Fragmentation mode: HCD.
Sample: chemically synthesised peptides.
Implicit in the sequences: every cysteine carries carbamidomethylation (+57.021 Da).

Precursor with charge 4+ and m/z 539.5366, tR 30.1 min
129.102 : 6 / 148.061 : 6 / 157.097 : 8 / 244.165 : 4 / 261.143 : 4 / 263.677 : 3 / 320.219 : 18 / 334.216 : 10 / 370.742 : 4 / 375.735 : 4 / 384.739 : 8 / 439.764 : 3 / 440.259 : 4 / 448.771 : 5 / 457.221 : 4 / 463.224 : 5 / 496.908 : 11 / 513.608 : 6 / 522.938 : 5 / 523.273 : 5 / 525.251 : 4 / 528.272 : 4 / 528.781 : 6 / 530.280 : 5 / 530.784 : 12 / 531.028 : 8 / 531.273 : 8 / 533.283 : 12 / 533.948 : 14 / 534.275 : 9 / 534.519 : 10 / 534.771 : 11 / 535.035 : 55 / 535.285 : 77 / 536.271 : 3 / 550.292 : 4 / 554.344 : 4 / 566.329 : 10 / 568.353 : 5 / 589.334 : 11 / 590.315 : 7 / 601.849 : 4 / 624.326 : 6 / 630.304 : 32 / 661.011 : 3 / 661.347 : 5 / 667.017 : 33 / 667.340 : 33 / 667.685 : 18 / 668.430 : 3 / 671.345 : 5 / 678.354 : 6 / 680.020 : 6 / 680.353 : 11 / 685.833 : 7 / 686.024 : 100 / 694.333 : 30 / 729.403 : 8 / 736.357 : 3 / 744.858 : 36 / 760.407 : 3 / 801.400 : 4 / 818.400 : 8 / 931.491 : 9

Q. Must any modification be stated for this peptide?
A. No, there is none to report.

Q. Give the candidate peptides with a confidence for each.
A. {"VGQRLLTQCRPPCPFTPK": 0.99}

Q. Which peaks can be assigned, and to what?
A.
* 129.102 = a2
* 157.097 = b2
* 244.165 = y2
* 334.216 = b6++
* 375.735 = b7-H2O++
* 384.739 = b7++
* 439.764 = b8-H2O++
* 440.259 = b8-NH3++
* 448.771 = b8++
* 463.224 = y11+++
* 496.908 = y12+++
* 522.938 = b13+++
* 523.273 = b13+++ 13C
* 528.781 = b9++
* 535.035 = prec-H2O++++
* 535.285 = prec-NH3++++
* 550.292 = y9++
* 554.344 = b5
* 589.334 = y5
* 624.326 = y15+++
* 630.304 = y10++
* 667.017 = y16+++
* 686.024 = y17+++
* 694.333 = y11++
* 744.858 = y12++
* 801.400 = y13++